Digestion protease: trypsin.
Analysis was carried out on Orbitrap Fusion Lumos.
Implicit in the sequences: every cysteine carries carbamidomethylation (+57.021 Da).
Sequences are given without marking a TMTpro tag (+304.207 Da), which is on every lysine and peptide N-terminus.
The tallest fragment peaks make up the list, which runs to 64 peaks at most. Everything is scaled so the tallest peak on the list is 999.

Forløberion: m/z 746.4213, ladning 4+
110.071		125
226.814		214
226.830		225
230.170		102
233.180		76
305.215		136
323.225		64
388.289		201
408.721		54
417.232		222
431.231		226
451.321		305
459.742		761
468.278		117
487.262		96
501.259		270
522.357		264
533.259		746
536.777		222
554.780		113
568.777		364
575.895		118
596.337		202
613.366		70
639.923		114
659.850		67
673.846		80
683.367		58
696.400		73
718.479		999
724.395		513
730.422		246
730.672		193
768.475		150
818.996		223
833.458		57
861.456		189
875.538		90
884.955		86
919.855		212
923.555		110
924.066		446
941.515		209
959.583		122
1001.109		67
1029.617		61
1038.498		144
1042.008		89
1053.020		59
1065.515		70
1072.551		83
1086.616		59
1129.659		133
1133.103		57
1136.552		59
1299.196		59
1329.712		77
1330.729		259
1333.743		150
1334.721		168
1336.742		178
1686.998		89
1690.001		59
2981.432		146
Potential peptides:
#1 YQQHGM(+15.99)APLTQEQKPVAK [0.99]
Monoisotopic mass: 2981.6578 Da
Precursor error: -0.6 ppm
Explained intensity: 61%
Bond coverage: 15 of 17
Residues the ladder does not order: Q11-E12, P15-V16
Explained peaks:
110.071		125 imm. H
226.814		214 unknown
226.830		225 unknown
230.170		102 unknown
233.180		76 unknown
305.215		136 whole tag
323.225		64 unknown
388.289		201 unknown
408.721		54 unknown
417.232		222 unknown
431.231		226 b4(2+)
451.321		305 y1
459.742		761 b5(2+)
468.278		117 b1
487.262		96 unknown
501.259		270 unknown
522.357		264 y2
533.259		746 b6(2+)
536.777		222 unknown
554.780		113 unknown
568.777		364 b7(2+)
575.895		118 y5(2+)
596.337		202 b2
613.366		70 unknown
639.923		114 y6(2+)
659.850		67 unknown
673.846		80 b9(2+)
683.367		58 unknown
696.400		73 a3
718.479		999 y4
724.395		513 b3
730.422		246 p-CH4SO(4+)
730.672		193 p-CH4SO(4+) M+1
768.475		150 y8(2+)
818.996		223 y9(2+)
833.458		57 a4
861.456		189 b4
875.538		90 y10(2+)
884.955		86 unknown
919.855		212 unknown
923.555		110 unknown
924.066		446 y11(2+)
941.515		209 unknown
959.583		122 y12(2+)
1001.109		67 unknown
1029.617		61 unknown
1038.498		144 unknown
1042.008		89 unknown
1053.020		59 unknown
1065.515		70 b6
1072.551		83 b7-CH4SO
1086.616		59 unknown
1129.659		133 unknown
1133.103		57 b14(2+)
1136.552		59 b7
1299.196		59 unknown
1329.712		77 unknown
1330.729		259 unknown
1333.743		150 unknown
1334.721		168 unknown
1336.742		178 unknown
1686.998		89 unknown
1690.001		59 unknown
2981.432		146 unknown